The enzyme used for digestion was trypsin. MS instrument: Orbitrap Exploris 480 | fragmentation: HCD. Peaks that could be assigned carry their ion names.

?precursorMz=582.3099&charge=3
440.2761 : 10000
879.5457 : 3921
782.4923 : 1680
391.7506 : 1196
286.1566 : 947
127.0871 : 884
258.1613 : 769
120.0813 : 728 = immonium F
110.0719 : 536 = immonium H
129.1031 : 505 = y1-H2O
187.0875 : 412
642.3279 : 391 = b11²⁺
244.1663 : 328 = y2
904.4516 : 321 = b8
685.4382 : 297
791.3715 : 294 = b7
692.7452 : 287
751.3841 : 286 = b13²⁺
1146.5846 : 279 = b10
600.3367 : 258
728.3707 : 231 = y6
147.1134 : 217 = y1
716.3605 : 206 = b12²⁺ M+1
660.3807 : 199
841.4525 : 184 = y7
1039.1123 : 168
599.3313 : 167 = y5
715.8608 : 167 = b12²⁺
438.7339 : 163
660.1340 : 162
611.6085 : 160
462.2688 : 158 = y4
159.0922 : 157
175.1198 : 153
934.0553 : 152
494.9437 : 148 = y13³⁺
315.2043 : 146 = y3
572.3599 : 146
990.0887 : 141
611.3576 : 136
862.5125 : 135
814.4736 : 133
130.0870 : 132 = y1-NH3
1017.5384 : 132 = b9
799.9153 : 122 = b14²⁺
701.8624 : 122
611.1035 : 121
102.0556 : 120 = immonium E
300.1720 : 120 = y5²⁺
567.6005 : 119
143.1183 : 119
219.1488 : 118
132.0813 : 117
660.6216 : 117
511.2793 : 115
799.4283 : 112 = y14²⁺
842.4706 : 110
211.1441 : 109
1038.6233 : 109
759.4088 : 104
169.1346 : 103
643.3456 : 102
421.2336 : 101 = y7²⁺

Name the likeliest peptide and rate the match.
FDDRVTGLLEHFAPK
Probability correct: 99%